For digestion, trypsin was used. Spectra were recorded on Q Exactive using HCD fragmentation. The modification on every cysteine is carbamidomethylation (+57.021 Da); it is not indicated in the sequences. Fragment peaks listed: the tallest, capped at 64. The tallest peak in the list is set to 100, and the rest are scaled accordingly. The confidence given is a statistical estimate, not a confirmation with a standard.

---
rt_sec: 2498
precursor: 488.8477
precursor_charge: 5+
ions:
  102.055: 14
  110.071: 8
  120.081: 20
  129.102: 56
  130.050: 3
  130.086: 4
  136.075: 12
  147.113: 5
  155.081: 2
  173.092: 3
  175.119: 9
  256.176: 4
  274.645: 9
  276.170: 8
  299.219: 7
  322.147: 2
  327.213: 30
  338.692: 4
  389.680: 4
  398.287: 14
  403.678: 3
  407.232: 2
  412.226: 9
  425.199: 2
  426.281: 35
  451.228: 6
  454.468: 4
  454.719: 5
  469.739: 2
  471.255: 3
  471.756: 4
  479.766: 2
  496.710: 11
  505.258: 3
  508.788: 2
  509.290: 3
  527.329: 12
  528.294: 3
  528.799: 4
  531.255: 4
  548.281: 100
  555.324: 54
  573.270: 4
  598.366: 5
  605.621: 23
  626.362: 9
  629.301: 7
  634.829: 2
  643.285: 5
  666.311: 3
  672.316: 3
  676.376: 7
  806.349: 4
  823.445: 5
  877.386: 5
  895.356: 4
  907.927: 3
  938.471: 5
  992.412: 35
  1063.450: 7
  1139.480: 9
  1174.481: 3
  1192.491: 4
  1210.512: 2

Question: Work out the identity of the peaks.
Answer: 175.119 (y1 +R), 451.228 (y3 +FE), 548.281 (y4 +P), 274.645 (y4++), 676.376 (y5 +K), 338.692 (y5++), 823.445 (y6 +F), 412.226 (y6++), 938.471 (y7 +D), 469.739 (y7++), 505.258 (y8++ +A), 573.270 (y13+++), 907.927 (y14++ +P), 605.621 (y14+++), 629.301 (y15+++ +A), 672.316 (y16+++ +E), 256.176 (b2 +RV), 327.213 (b3 +A), 426.281 (b4 +V), 555.324 (b5 +E), 626.362 (b6 +A), 634.829 (b11++), 531.255 (y4-NH3), 120.081 (b2-NH3++), 299.219 (a3), 398.287 (a4), 527.329 (a5), 598.366 (a6), 276.170 (FK internal), 643.285 (PMREE internal), 806.349 (PMREEY internal), 102.055 (immonium E), 136.075 (immonium Y)

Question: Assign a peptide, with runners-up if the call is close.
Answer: RVAVEAPMREEYADFKPFER
Confidence: 99%
Runners-up: -

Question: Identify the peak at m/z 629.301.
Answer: m/z 629.301 is identified as y15+++, representing the last 15 residues (APMREEYADFKPFER), charge 3+.

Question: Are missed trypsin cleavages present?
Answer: The number of missed sites is 2: after R1 and R9.

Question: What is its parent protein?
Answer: Reticulon-4 (RTN4, Q9NQC3), residues 373 to 392.